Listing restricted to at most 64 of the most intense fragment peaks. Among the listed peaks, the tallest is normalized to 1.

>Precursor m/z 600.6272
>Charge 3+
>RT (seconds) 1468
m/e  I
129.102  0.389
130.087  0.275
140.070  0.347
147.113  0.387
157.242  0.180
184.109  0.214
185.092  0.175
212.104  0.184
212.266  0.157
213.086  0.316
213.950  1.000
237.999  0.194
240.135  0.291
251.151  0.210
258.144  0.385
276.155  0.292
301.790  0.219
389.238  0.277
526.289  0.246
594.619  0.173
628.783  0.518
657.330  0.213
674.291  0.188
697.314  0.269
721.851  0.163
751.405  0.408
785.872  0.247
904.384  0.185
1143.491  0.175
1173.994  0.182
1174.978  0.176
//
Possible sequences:
- QTEQYRDQPQHLEK [high]
Elemental formula: C76H118N24O27
Calculated mass: 1798.8598 Da
Precursor error: -0.0 ppm
Bond coverage: 7 of 13
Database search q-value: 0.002
Protein match: Pleckstrin homology domain-containing family A member 7 (Plekha7, Q3UIL6)
Location: 729-742
Organism: Mus musculus
Measured neutral mass: 1798.860 Da
Peak annotations: 129.102 -> y1-H2O, 130.087 -> y1-NH3, 147.113 -> y1, 212.104 -> b2-H2O, 213.086 -> b2-NH3, 251.151 -> internal HL, 258.144 -> y2-H2O, 276.155 -> y2, 389.238 -> y3, 526.289 -> y4, 594.619 -> parent-H2O^3+, 628.783 -> b10-H2O^2+, 657.330 -> y10^2+, 697.314 -> b11-H2O^2+, 751.405 -> y6, 785.872 -> y12^2+, 904.384 -> b7-NH3

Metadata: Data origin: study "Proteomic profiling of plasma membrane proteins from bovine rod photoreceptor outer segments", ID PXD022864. The study's record names Bos taurus and Mus musculus. The digest was prepared with trypsin. Data were collected with HCD fragmentation on Q Exactive HF.